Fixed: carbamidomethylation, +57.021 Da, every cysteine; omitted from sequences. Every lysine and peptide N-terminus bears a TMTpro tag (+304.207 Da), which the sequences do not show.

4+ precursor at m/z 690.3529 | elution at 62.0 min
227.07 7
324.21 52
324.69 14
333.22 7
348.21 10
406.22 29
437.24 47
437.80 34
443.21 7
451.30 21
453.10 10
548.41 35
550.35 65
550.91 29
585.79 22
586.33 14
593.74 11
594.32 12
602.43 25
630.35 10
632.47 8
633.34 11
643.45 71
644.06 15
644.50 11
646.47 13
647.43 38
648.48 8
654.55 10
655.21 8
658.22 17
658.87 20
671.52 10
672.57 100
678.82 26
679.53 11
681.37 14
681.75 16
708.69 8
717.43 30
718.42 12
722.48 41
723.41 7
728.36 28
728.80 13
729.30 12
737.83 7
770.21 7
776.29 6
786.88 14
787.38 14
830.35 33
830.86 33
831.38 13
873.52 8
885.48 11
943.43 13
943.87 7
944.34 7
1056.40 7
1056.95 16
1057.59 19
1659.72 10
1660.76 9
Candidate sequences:
1. TPVDPAGDEESADAPEPEPVK (prob. 99%)
Elemental formula: C107[13C]14H190N24[15N]4O44
Calculated monoisotopic mass: 2757.3842 Da
Explained intensity: 56%
Backbone bonds with an ion: 16 of 20
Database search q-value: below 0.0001
From protein: Iron-sulfur-binding reductase (KY5_4231c, A0A291QC13)
Taxon: Streptomyces formicae
Neutral mass: 2757.382 Da
Order taken from the database: P2-V3, P5-A6, G7-D8, P15-E16
Annotated peaks:
324.21,y3²⁺
406.22,b1
437.24,y5²⁺
443.21,b6²⁺
451.30,y1
550.35,y2
585.79,y8²⁺
602.43,b3
630.35,y3-NH3
643.45,y9²⁺
647.43,y3
648.48,y3 iso1
658.22,b10²⁺
678.82,y10²⁺
717.43,b4
718.42,b4 iso1
722.48,y11²⁺
728.36,b12-H2O²⁺
737.83,b12²⁺
776.29,y4
786.88,y12²⁺
830.35,b14²⁺
873.52,y5
885.48,b6
943.43,b16²⁺
1056.95,b18²⁺
1057.59,b8
1659.72,b14
1660.76,b14 iso1

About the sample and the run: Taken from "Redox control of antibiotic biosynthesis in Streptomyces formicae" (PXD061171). This sample is of Streptomyces formicae origin. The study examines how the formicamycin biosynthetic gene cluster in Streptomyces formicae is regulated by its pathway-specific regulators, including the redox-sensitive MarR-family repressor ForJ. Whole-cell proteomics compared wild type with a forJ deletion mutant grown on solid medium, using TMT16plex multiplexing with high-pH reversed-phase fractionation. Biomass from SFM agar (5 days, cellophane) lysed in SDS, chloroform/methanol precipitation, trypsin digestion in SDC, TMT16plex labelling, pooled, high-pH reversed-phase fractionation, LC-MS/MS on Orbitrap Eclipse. The sample: material: whole-cell biomass; medium: SFM agar; time: 5 days growth. Proteins were digested with trypsin. Peptides were fragmented with CID and the spectra were recorded on Orbitrap Eclipse. Fragment m/z values are accurate only to about 0.5.